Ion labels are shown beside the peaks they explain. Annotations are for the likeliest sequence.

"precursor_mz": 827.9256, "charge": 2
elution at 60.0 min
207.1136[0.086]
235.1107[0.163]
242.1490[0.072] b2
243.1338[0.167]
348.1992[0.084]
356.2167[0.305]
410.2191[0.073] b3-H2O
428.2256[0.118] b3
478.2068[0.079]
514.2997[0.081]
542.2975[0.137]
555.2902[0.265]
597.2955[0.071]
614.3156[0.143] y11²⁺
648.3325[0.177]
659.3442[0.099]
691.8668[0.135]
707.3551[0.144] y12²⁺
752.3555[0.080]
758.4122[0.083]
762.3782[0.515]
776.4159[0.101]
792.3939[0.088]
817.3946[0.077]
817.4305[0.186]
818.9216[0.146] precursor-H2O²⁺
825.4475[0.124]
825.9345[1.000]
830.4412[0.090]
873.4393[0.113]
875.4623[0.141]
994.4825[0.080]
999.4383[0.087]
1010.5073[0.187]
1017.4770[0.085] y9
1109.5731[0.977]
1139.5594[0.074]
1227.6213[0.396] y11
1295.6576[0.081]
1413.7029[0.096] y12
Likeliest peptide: QIWPLDLQVDDQGK
Estimated confidence: weak, 60%
Not ruled out: something unlisted (weak, 40%)
Observed mass: 1653.837 Da

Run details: Organism of origin: Arabidopsis thaliana. GS-tagged KNL2 was affinity-purified on IgG magnetic beads from PSB-D cell extracts, separated by SDS-PAGE, and the gel lanes were sliced and digested in-gel with trypsin. Peptides were run on a C18 nanoLC coupled to a maXis plus UHR-QTOF with DDA and CID. Sample conditions: extract: IgG bead affinity purification, in-gel tryptic digest. Digestion enzyme: trypsin. MS/MS acquired on maXis.